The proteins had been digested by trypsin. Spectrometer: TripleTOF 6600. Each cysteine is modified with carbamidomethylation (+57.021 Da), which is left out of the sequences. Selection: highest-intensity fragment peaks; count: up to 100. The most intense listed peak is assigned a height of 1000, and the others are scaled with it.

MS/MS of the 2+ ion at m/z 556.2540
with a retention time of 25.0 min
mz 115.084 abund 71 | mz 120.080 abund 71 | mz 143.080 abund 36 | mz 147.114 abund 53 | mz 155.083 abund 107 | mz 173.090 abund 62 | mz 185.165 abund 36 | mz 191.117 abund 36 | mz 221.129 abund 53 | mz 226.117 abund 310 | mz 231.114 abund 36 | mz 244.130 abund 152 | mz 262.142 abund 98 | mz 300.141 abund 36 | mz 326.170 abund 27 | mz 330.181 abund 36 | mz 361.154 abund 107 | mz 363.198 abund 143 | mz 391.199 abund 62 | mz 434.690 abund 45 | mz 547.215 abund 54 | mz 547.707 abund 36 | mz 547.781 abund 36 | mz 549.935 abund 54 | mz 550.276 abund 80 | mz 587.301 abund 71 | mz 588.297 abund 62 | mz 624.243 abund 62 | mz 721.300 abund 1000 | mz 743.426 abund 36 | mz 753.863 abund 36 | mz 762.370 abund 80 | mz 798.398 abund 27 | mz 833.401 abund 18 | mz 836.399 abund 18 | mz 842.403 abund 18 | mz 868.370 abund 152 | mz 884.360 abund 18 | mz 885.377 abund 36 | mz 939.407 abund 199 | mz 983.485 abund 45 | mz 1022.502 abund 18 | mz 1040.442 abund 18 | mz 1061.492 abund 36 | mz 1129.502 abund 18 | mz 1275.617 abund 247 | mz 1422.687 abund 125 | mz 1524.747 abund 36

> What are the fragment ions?
147.114: y1 +K, 262.142: y2 +D, 624.243: y5 +AMC, 721.300: y6 +P, 361.154: y6(2+), 868.370: y7 +F, 434.690: y7(2+), 939.407: y8 +A, 1040.442: y9 +T, 173.090: b2 +AT, 244.130: b3 +A, 391.199: b4 +F, 155.083: b2-H2O, 226.117: b3-H2O, 120.080: imm. F

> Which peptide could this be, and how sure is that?
ATAFPAMCDK
Confidence in the match: 90%

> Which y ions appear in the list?
y1, y2, y5, y6, y7, y8 and y9.

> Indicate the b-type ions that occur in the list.
b2, b3 and b4.